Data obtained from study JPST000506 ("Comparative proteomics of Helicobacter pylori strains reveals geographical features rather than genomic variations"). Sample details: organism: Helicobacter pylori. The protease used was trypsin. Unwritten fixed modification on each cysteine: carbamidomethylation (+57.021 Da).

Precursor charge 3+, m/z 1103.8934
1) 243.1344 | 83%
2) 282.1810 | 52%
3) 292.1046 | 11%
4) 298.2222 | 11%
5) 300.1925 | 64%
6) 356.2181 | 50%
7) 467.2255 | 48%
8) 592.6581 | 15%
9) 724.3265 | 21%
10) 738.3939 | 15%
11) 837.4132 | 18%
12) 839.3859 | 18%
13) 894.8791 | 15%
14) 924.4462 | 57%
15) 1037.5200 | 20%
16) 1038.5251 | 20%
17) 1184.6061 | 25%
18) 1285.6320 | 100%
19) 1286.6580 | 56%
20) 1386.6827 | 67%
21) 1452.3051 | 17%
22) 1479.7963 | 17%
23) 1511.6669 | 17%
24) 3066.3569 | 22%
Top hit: IVSIECGNKPLSLFNNHTTFLSIQEYER (prob. 0.90)
Formula: C147H229N39O46S
Error: +2.5 ppm
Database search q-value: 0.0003
Order not shown by the fragments: I1-S3, I4-H17, Q24-E25, Y26-R28
Peak assignments: {"internal IE": 243.1344, "b3-H2O": 282.1810, "b3": 300.1925, "y3": 467.2255, "y5": 724.3265, "y6": 837.4132, "y7": 924.4462, "y8": 1037.5200, "y8 iso1": 1038.5251, "y9": 1184.6061, "y10": 1285.6320, "y11": 1386.6827}